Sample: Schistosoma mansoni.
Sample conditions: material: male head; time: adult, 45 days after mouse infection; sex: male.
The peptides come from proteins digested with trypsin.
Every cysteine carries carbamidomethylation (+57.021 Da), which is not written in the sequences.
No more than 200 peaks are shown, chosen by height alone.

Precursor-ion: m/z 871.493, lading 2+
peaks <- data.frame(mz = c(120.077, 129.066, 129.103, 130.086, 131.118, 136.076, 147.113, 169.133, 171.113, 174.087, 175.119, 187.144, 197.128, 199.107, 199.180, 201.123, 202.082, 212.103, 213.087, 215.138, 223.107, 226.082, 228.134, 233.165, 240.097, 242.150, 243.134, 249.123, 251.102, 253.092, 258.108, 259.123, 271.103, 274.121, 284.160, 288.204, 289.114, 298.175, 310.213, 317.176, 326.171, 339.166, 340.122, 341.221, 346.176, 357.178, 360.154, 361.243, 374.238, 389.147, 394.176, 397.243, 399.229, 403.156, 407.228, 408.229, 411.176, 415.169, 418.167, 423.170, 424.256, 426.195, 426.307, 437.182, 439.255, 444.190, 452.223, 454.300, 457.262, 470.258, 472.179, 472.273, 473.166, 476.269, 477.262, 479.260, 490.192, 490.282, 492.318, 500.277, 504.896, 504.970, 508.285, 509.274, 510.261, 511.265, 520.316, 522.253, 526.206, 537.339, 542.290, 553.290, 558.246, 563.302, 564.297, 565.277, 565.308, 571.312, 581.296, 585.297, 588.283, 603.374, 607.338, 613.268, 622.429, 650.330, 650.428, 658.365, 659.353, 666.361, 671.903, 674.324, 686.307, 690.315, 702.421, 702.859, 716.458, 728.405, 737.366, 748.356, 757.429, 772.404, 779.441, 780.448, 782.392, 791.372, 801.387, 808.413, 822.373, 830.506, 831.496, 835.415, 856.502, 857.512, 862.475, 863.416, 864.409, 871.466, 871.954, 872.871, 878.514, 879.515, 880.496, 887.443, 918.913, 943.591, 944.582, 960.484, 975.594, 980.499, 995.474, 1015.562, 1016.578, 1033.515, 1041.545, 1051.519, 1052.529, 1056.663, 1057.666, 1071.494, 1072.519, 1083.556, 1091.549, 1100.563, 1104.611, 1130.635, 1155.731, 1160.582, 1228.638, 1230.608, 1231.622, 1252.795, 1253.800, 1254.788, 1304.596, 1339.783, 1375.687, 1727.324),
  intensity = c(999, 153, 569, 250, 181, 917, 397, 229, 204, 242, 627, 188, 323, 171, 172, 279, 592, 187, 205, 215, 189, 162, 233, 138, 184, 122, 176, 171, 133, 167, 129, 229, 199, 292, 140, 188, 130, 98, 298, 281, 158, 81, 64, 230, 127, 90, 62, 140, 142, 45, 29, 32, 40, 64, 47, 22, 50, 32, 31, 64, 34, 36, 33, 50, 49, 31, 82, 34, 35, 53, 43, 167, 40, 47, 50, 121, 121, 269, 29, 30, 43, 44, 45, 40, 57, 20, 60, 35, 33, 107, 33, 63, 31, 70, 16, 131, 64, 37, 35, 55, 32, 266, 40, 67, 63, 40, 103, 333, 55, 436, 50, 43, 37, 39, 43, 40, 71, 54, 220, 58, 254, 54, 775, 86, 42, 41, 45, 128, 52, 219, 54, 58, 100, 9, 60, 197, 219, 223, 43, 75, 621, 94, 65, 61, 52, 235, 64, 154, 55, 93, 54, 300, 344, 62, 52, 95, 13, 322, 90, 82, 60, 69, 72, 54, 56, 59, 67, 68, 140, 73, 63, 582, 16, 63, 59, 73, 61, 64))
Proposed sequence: NSSNSPVLLNLIETLK
Estimated confidence: 90%
Modified residues: none
Cleavages seen: 13 of 15
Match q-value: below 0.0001
Order not fixed by the main ion series: N1-S2, T14-L15
Explained peaks: 129.103 -> y1-H2O | 130.086 -> y1-NH3 | 147.113 -> y1 | 174.087 -> a2 | 202.082 -> b2 | 271.103 -> b3-H2O | 284.160 -> internal SPV | 289.114 -> b3 | 310.213 -> internal PVL | 341.221 -> internal LLN | 361.243 -> y3 | 397.243 -> internal SPVL | 403.156 -> b4 | 454.300 -> internal LLNL | 457.262 -> internal LIET | 470.258 -> internal NLIE | 472.179 -> b5-H2O | 472.273 -> y4-H2O | 473.166 -> b5-NH3 | 490.192 -> b5 | 490.282 -> y4 | 520.316 -> y9-NH3++ | 537.339 -> internal PVLLN | 603.374 -> y5 | 686.307 -> b7 | 716.458 -> y6 | 830.506 -> y7 | 862.475 -> precursor-H2O++ | 943.591 -> y8 | 1056.663 -> y9 | 1057.666 -> y9 13C | 1155.731 -> y10 | 1252.795 -> y11 | 1253.800 -> y11 13C